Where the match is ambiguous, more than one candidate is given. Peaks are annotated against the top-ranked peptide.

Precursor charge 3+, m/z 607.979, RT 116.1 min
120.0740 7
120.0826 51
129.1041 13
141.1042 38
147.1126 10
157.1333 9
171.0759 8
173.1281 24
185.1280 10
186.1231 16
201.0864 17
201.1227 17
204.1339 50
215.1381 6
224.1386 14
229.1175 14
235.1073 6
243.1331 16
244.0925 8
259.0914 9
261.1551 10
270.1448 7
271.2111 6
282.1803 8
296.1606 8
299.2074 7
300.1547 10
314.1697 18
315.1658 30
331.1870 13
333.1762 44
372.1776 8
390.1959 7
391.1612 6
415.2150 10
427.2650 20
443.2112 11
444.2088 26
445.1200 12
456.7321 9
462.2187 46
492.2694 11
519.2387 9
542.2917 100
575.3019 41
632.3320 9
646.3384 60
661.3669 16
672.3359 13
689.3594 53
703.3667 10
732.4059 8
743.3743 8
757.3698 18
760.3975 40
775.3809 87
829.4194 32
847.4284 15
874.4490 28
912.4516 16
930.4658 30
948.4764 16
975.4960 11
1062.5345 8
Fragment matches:
147.1126 y1
204.1339 y2
333.1762 y3
462.2187 y4
575.3019 y5
646.3384 y6
775.3809 y7
874.4490 y8
975.4960 y9
1062.5345 y10
186.1231 b1
299.2074 b2
427.2650 b3
542.2917 b4
689.3594 b5
760.3975 b6
847.4284 b7
948.4764 b8
315.1658 y3-H2O
444.2088 y4-H2O
757.3698 y7-H2O
282.1803 b2-NH3
141.1042 b2-H2O(2+)
672.3359 b5-NH3
743.3743 b6-NH3
829.4194 b7-H2O
415.2150 b7-H2O(2+)
930.4658 b8-H2O
271.2111 a2
661.3669 a5
732.4059 a6
157.1333 int. AL-CO
173.1281 int. TV-CO
185.1280 int. AL
201.0864 int. EA
201.1227 int. TV
215.1381 int. LE-CO
229.1175 int. VE
243.1331 int. LE
244.0925 int. QD
259.0914 int. EE
296.1606 int. EAL-H2O
300.1547 int. VEA
314.1697 int. EAL
372.1776 int. LEE
391.1612 int. QDF
443.2112 int. EALE
120.0826 imm. F
Plausible peptides:
1) (+57.02)-KLQDFASTVEALEEGK (prob. 0.70)
2) K(+57.02)LQDFASTVEALEEGK (prob. 0.20)
Positional isomers that this scan does not fully resolve.
Organism: Homo sapiens
Observed mass: 1820.915 Da

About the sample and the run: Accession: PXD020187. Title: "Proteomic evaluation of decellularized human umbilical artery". Derived from Homo sapiens. Proteins were digested with trypsin. Instrument: LTQ, HCD.